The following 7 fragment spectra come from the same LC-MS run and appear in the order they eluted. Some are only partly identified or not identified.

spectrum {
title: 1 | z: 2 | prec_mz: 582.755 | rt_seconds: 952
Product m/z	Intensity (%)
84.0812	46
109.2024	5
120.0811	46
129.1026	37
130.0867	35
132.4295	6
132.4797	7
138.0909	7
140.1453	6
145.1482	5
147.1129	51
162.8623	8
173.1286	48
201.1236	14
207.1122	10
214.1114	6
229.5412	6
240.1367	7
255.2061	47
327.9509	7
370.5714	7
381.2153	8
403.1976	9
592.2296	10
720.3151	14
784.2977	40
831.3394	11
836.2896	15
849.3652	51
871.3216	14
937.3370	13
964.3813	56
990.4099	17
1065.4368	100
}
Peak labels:
147.1129	y1 +K
381.2153	y3 +SF
720.3151	y6 +TTD[+21.9819]
849.3652	y7 +E
964.3813	y8 +D
1065.4368	y9 +T
201.1236	b2 +VT
784.2977	b7
871.3216	b8 +S
129.1026	y1-H2O
130.0867	y1-NH3
831.3394	y7-H2O
173.1286	a2
84.0812	Imm-K-NH3
120.0811	Imm-F
First choice: VTDETTDSFK with a sodium ion in place of a proton (+21.982 Da) (unlocalised) 0.90
Species: Mus musculus

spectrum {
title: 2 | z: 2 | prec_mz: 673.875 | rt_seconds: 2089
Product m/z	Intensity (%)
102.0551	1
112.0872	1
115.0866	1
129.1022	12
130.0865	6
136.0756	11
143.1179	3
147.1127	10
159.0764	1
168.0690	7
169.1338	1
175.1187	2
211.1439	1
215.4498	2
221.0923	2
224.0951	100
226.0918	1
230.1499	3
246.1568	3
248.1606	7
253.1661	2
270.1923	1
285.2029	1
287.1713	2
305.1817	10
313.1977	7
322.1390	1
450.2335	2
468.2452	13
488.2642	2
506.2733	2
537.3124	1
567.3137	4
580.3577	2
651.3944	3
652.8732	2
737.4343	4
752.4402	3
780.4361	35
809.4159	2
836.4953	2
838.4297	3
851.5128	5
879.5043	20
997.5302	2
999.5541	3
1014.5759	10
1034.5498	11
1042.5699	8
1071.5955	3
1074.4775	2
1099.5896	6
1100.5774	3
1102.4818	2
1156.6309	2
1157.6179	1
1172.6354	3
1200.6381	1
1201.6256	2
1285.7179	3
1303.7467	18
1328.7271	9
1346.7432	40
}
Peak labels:
147.1127	y1 +K
248.1606	y2 +T
305.1817	y3 +G
468.2452	y4 +Y
567.3137	y5 +V
838.4297	y8 +AAE
1034.5498	y10 +PV
313.1977	b2 +[+43.0058]-LR
580.3577	b5 +PVA
651.3944	b6 +A
780.4361	b7 +E
879.5043	b8 +V
1042.5699	b9 +Y
1099.5896	b10 +G
1200.6381	b11 +T
130.0865	y1-NH3
230.1499	y2-H2O
287.1713	y3-H2O
450.2335	y4-H2O
1172.6354	y11-H2O
129.1022	a1
285.2029	a2
752.4402	a7
851.5128	a8
1014.5759	a9
1071.5955	a10
1346.7432	p
159.0764	int GT
221.0923	int YG
322.1390	int YGT
102.0551	Imm-E
112.0872	Imm-R-NH3
136.0756	Imm-Y
First choice: [+43.0058]-LRPVAAEVYGTK 0.80

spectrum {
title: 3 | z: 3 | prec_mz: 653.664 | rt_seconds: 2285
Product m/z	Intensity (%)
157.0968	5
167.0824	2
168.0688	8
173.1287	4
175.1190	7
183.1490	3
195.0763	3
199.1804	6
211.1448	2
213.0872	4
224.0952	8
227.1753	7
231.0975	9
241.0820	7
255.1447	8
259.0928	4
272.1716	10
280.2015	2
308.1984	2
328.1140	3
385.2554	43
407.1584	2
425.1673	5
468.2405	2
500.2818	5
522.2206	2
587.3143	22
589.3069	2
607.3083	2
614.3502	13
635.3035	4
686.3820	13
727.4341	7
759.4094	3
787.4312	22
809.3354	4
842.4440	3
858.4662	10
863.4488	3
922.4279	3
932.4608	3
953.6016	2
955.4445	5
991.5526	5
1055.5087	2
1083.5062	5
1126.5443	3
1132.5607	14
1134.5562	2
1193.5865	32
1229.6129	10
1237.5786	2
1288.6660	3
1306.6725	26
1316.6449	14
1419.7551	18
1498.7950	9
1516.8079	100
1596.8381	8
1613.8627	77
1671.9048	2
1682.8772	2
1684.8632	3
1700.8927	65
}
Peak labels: none
First choice: unassigned

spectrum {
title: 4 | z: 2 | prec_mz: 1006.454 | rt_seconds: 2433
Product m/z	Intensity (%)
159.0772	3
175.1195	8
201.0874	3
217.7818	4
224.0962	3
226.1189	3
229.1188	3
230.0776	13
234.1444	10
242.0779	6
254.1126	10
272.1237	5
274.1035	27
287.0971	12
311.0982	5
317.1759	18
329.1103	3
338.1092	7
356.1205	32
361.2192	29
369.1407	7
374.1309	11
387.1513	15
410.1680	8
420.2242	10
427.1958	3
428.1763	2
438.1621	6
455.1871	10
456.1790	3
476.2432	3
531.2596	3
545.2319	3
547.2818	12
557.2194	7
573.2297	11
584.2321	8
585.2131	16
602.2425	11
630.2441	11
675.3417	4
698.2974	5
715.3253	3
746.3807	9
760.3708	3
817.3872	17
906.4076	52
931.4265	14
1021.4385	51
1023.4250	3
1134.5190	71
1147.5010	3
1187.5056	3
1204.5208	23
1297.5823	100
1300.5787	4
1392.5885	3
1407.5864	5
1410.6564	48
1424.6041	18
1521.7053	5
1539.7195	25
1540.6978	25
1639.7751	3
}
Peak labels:
175.1195	y1 +R
361.2192	y3 +SV
476.2432	y4 +D
547.2818	y5 +A
675.3417	y6 +Q
746.3807	y7 +A
906.4076	y8 +C[+57.0215]
1021.4385	y9 +D
1134.5190	y10 +L
1297.5823	y11 +Y
1410.6564	y12 +L
1539.7195	y13 +E
230.0776	b2 +[+57.0215]-GD
287.0971	b3 +G
374.1309	b4 +S
602.2425	b6 +VE
715.3253	b7 +L
1521.7053	y13-H2O
356.1205	b4-H2O
455.1871	b5-H2O
584.2321	b6-H2O
229.1188	int VE
274.1035	int ADS
First choice: [+57.0215]-GDGSVELYLDC[+57.0215]AQADSVR 0.40; alternatively GD[+57.0215]GSVELYLDC[+57.0215]AQADSVR 0.15
The peaks do not settle the modification site.

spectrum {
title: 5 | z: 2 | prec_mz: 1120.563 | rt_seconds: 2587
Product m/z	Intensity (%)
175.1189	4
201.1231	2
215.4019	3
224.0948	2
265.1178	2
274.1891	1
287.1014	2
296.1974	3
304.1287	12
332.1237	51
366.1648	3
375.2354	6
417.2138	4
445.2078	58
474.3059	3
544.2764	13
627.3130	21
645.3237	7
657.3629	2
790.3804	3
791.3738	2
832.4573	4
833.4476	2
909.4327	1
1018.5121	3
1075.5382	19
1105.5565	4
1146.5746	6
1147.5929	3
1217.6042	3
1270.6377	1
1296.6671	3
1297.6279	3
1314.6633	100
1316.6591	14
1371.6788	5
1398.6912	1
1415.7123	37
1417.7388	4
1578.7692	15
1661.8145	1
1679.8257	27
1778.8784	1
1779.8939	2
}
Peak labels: none
First choice: no peptide assigned

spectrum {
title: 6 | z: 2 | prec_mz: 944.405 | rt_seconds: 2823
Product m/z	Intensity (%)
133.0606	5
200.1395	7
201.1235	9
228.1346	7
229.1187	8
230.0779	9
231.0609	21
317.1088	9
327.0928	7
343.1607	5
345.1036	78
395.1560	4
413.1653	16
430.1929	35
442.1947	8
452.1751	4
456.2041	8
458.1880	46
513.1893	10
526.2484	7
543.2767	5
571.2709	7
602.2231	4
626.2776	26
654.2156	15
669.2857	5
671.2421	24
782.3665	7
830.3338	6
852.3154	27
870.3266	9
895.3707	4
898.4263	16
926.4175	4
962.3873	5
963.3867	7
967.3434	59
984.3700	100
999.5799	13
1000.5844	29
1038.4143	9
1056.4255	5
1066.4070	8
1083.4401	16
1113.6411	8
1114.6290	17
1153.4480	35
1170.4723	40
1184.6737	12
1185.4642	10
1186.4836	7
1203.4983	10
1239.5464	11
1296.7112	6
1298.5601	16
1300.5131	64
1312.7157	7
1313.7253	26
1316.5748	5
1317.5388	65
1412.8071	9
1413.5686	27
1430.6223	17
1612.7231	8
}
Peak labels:
133.0606	y1 +N
671.2421	y5
984.3700	y8 +PTD
1083.4401	y9 +V
1170.4723	y10 +S
1317.5388	y11 +F
1430.6223	y12 +I
231.0609	b2 +DD
345.1036	b3 +N
458.1880	b4 +I
571.2709	b5 +I
654.2156	y5-NH3
967.3434	y8-NH3
1066.4070	y9-NH3
1153.4480	y10-NH3
1300.5131	y11-NH3
327.0928	b3-H2O
317.1088	a3
430.1929	a4
543.2767	a5
200.1395	int NI-CO
228.1346	int NI
230.0779	int DN
343.1607	int DNI
442.1947	int PTDQ
602.2231	int PTDQC[+57.0215]
First choice: DDNIIFSVPTDQC[+57.0215]IDN, carrying a sodium ion in place of a proton (+21.982 Da) at an undetermined site 0.85
Species: Mus musculus

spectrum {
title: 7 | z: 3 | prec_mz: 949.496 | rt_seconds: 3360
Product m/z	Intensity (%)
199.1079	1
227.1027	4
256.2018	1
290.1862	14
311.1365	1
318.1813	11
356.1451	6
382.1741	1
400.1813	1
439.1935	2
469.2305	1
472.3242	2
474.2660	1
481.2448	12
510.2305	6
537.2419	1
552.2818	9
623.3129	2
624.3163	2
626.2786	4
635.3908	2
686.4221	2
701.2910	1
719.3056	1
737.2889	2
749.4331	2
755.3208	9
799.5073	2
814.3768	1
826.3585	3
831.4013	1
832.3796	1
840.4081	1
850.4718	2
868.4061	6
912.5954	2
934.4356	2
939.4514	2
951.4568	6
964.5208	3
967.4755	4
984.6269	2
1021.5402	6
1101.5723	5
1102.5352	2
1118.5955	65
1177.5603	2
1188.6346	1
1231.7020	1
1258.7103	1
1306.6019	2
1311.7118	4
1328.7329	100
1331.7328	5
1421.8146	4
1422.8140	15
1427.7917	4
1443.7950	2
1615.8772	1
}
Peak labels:
472.3242	y4
635.3908	y5 +Y
749.4331	y6 +N
850.4718	y7 +T
964.5208	y8 +N
1021.5402	y9 +G
1118.5955	y10 +P
1328.7329	y12 +PI
1427.7917	y13 +V
318.1813	b2 +[+57.0215]-LF
481.2448	b3 +Y
552.2818	b4 +A
951.4568	b9
1177.5603	b11 +PE
1306.6019	b12 +E
1101.5723	y10-NH3
1311.7118	y12-NH3
290.1862	a2
199.1079	int PT
227.1027	int PE
311.1365	int FY
356.1451	int PEE
382.1741	int FYA
400.1813	int PTSGG
469.2305	int PEEL
First choice: [+57.0215]-LFYAPTSGGPEELVPIPGNTNYAILR 0.70

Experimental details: The sample is from Mus musculus. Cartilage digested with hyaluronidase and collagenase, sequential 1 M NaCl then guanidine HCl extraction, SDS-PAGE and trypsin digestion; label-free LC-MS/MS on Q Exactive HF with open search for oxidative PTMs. Sample details: strain: C57BL/6; material: knee joint cartilage; health: osteoarthritis (anterior cruciate ligament transection). The peptides come from proteins digested with trypsin. Recorded on Q Exactive HF.